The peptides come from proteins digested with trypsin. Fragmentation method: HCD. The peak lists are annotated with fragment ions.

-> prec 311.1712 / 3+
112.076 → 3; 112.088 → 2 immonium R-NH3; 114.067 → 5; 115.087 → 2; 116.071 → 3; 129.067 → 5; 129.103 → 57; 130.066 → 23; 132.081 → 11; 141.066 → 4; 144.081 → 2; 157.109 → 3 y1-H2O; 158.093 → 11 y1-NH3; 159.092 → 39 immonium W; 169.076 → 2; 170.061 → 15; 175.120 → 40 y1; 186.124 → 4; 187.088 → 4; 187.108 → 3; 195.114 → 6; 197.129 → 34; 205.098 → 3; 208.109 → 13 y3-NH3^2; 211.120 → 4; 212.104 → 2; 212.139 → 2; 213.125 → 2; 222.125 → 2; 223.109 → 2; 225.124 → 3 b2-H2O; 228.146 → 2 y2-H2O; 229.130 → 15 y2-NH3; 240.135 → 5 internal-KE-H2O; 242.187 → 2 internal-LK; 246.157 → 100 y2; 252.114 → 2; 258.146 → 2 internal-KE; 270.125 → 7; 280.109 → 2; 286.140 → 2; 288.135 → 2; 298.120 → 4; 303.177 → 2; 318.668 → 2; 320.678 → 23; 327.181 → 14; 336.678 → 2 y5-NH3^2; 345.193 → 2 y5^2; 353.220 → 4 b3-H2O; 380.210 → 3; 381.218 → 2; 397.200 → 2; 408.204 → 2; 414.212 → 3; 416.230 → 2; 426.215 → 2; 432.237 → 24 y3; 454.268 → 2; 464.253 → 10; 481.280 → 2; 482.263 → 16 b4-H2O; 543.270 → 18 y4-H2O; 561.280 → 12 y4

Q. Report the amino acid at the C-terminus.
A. Arginine (R)

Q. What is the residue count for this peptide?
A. 7 residues.

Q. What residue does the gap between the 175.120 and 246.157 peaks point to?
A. The distance between the peaks is 71.037, which fits the residue mass of alanine (A), 71.037.

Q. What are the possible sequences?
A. ELKEWAR
Certainty: firm
Could also be: none close

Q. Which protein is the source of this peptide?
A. Malonate--CoA ligase ACSF3, mitochondrial (ACSF3, Q4G176), residues 532 to 538.

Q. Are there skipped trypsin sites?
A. 1, on the C-terminal side of K3.

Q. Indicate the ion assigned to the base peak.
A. The m/z 246.157 peak is y2, meaning the last 2 residues (AR), charge 1+.